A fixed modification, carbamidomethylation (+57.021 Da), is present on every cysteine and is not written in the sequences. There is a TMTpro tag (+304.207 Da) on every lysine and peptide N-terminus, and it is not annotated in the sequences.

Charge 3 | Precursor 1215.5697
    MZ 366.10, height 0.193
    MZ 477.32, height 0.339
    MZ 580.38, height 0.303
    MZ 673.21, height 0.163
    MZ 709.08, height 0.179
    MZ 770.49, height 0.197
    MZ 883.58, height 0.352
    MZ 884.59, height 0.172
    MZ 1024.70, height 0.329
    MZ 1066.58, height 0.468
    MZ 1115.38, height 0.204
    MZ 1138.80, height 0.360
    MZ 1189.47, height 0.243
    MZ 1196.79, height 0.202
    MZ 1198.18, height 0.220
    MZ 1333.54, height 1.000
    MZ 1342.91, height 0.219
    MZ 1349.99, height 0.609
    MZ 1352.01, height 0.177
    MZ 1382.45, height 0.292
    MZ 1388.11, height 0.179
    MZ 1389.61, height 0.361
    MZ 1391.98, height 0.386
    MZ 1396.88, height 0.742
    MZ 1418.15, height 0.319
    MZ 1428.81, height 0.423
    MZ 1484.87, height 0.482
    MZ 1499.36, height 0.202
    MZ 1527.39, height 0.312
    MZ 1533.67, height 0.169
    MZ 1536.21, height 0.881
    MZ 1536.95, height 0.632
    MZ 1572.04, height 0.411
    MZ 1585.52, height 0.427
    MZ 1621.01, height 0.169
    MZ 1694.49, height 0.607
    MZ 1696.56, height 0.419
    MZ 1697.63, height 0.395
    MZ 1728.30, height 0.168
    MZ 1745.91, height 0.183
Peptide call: TAPPVLPTGYDSEEEEESRPMS[Phospho]YDEK
ID confidence: 55%
Competing matches: TAPPVLPTGYDSEEEEES[Phospho]RPMSYDEK - 15%; TAPPVLPTGYDS[Phospho]EEEEESRPMSYDEK - 10%; TAPPVLPTGYDSEEEEESRPMSY[Phospho]DEK - 5%
The peaks do not settle the modification site.
Organism: Mus musculus
Explained peaks for the first candidate: {"580.38": "y2", "1115.38": "y15++", "1333.54": "y19++", "1536.21": "y23++", "1024.70": "y23+++", "477.32": "b2", "770.49": "b5", "883.58": "b6", "1138.80": "b9", "1196.79": "b19++", "884.59": "b6 M+1"}

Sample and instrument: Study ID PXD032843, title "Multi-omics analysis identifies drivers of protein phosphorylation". The origin of the sample is Mus musculus. The sample: strain: Collaborative Cross strains (mixed in multiplex); material: kidney; treatment: fasted 6 hours; extract: Fe-NTA phosphopeptide enrichment; multiplexed samples: male and female mice of 58 Collaborative Cross strains plus pooled reference. The proteins had been digested by trypsin. Fragmentation was done with CID. Fragments were measured at unit resolution, so match them within 0.5 m/z.